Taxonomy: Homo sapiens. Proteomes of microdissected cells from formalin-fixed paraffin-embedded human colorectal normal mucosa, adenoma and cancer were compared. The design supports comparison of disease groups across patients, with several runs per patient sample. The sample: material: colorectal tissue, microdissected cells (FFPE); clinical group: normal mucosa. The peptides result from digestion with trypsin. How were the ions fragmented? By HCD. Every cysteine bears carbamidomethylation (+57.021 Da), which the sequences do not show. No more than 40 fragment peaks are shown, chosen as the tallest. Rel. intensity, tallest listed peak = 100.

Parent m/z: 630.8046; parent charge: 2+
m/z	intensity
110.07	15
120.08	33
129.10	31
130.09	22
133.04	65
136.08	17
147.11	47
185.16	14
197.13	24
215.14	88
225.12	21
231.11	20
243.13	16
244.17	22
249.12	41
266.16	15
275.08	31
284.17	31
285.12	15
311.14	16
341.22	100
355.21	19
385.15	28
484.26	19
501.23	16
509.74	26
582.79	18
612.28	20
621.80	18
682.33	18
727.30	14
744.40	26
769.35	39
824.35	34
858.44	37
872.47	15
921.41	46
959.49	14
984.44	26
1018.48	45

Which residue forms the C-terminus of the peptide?
Lysine [K].

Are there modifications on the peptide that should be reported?
No reportable modification.

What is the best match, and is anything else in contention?
#1 ELCNLFEAHK	almost certain

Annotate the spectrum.
147.11: y1+
284.17: y2+
355.21: y3+
484.26: y4+
744.40: y6+
858.44: y7+
1018.48: y8+
509.74: y8++
243.13: b2+
129.10: y1-H2O+
130.09: y1-NH3+
266.16: y2-H2O+
501.23: y8-NH3++
225.12: b2-H2O+
385.15: b3-H2O+
612.28: b5-H2O+
215.14: a2+
621.80: p-H2O++
275.08: internal CN
110.07: imm H
120.08: imm F
133.04: imm C(cam)

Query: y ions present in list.
y1, y2, y3, y4, y6, y7 and y8.

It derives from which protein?
2-acylglycerol O-acyltransferase 2 (MOGAT2, Q3SYC2), residues 311 to 320.

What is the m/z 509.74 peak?
m/z 509.74 represents y8++, namely the last 8 residues (CNLFEAHK), charge 2+.

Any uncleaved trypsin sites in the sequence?
No, none.